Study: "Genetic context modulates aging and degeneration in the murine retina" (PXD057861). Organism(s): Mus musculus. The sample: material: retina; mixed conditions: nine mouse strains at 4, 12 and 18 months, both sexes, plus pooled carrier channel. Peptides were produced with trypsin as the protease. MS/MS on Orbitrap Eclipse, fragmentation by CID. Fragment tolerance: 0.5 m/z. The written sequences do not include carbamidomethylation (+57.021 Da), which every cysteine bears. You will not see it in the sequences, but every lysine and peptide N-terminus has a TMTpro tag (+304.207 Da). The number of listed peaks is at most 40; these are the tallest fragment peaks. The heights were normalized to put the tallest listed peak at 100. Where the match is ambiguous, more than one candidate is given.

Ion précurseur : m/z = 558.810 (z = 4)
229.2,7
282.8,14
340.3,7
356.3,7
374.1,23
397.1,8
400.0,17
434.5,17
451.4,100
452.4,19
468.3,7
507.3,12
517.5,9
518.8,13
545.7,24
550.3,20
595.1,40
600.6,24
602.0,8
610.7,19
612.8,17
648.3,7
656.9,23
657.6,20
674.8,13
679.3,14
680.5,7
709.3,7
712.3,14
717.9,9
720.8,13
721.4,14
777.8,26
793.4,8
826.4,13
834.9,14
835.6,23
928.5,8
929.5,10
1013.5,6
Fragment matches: 451.4 y1; 282.8 y2++; 679.3 y3; 340.3 y3++; 397.1 y4++; 517.5 y6++; 610.7 y7++; 674.8 y8++; 717.9 y9++; 468.3 b1; 356.3 b3++; 1013.5 b6; 507.3 b6++; 600.6 b7++; 656.9 b8++; 721.4 b9++; 777.8 b10++; 834.9 b11++; 452.4 y1 13C; 680.5 y3 13C
Best hit: YQDSSQWLQIDLK [0.99]
Calculated mass: 2231.2083 Da
Share of listed intensity explained: 53%
Cleavages seen: 11 of 12
Protein: Retinoschisin (Rs1, Q9Z1L4)
Protein positions: 116-128